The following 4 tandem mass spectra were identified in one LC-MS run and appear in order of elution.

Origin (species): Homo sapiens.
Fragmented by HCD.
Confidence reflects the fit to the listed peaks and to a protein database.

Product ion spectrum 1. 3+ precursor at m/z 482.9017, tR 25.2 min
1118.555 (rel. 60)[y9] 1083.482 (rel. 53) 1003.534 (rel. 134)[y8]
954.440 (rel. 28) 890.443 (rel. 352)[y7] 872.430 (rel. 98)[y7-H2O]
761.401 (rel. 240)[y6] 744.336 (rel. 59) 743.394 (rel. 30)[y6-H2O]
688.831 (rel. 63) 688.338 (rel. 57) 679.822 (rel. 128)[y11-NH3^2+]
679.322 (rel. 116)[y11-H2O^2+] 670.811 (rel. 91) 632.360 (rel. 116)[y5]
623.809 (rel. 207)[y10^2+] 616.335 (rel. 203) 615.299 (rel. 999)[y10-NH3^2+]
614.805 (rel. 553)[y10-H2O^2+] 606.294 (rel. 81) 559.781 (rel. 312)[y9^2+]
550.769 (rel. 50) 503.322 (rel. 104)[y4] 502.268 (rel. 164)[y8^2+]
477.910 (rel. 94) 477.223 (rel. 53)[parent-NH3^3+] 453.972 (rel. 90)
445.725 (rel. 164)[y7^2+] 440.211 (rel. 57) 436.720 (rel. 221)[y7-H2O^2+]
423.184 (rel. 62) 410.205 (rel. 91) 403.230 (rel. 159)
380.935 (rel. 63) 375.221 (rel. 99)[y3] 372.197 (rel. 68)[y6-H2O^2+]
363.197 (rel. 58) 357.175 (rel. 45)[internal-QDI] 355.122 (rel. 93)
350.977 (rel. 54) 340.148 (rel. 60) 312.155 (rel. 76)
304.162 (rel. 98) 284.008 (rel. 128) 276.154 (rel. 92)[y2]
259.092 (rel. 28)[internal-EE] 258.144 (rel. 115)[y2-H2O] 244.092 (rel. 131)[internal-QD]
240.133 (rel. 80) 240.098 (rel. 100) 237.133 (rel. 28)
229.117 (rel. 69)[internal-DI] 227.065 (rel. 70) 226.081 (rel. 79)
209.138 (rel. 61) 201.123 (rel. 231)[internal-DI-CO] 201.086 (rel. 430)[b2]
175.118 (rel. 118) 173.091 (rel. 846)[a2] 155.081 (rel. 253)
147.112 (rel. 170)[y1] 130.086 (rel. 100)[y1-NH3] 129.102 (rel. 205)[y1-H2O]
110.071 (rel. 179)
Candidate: AEQDIEEEKVEK
ID confidence: very high
PTMs: none
Elemental formula: C60H99N15O26
Precursor mass error: -3.7 ppm
Order not shown by the fragments: A1-E2

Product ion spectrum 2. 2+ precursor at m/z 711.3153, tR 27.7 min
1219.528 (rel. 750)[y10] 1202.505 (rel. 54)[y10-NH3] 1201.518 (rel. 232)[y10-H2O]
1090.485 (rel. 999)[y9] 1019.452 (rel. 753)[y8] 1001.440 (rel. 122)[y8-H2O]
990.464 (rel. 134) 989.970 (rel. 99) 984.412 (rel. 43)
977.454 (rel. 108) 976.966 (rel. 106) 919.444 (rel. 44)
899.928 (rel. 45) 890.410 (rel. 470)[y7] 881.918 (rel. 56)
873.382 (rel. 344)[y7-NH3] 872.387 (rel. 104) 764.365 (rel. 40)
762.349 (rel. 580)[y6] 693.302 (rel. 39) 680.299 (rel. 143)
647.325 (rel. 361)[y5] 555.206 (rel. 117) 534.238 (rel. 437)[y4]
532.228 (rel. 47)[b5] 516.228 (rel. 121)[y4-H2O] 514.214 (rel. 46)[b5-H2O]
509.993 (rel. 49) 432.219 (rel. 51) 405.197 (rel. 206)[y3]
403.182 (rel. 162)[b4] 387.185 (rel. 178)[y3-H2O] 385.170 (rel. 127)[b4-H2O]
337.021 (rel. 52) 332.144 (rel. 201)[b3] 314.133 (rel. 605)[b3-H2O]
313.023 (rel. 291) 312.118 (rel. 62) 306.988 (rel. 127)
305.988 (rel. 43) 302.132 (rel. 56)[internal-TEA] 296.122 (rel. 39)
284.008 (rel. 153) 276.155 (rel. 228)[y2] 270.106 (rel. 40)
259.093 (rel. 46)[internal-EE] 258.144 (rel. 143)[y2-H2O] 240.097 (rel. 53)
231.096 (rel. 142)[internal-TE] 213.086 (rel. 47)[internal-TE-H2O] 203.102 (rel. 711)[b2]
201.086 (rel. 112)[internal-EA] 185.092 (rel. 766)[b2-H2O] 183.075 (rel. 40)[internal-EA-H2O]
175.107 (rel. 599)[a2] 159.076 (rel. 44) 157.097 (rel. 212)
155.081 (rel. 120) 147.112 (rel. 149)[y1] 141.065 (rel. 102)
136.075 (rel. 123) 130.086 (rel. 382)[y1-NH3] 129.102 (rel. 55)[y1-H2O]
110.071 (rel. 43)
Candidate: TTEAEQDIEEEK
ID confidence: very high
PTMs: none
Elemental formula: C57H92N14O28
Precursor mass error: -3.2 ppm
Order not shown by the fragments: none

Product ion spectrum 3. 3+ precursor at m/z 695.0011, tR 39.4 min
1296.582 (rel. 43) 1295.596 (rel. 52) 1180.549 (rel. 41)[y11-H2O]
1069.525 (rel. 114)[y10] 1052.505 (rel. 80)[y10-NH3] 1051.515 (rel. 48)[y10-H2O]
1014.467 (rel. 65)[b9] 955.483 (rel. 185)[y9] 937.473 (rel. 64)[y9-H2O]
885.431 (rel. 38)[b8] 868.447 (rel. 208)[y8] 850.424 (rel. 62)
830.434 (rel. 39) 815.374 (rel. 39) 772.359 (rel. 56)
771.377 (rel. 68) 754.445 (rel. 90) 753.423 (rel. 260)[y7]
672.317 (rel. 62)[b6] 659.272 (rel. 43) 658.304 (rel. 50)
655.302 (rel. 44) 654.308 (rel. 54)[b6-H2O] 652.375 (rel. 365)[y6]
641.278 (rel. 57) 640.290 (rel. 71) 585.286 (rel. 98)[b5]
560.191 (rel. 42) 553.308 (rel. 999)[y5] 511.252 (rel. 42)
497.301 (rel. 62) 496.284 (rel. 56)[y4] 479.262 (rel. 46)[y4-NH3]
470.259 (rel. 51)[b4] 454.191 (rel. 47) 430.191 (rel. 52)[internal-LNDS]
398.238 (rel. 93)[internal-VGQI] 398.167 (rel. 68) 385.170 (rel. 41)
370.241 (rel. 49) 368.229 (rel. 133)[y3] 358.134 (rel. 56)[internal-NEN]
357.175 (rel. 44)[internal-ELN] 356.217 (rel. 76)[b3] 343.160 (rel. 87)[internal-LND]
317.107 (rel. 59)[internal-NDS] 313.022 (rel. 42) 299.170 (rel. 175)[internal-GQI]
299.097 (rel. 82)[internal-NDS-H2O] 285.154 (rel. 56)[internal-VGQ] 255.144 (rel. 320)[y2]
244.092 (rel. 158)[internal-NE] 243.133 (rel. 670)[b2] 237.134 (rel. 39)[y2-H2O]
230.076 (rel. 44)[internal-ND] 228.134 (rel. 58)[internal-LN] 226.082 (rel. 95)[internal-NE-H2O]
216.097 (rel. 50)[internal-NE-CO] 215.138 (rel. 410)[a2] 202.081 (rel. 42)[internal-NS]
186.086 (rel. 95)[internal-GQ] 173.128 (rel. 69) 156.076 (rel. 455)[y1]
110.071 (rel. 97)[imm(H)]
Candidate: IELNDSVNENSDTVGQIVH
ID confidence: very high
PTMs: none
Elemental formula: C86H139N25O35
Precursor mass error: -2.4 ppm
Order not shown by the fragments: I1-E2, V7-N8

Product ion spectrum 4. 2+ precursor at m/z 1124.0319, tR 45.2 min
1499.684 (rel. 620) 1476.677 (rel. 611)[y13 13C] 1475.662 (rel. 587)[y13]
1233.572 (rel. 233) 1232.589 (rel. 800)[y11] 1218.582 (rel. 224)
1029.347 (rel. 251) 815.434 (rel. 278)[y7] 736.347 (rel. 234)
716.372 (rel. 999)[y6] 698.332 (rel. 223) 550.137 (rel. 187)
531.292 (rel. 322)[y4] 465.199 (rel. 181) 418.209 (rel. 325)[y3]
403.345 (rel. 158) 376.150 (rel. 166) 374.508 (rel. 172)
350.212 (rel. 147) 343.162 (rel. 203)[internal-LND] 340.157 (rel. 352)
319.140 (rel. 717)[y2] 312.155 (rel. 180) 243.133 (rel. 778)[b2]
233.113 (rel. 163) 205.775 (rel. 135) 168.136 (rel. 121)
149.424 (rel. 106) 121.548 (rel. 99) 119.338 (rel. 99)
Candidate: IELNDSVNENSDTVGQIVHY with an M+1 precursor
ID confidence: high
PTMs: none
Elemental formula: C95H148N26O37
Order not shown by the fragments: I1-E2, L3-V7, N8-E9, N10-T13, G15-Q16, H19-Y20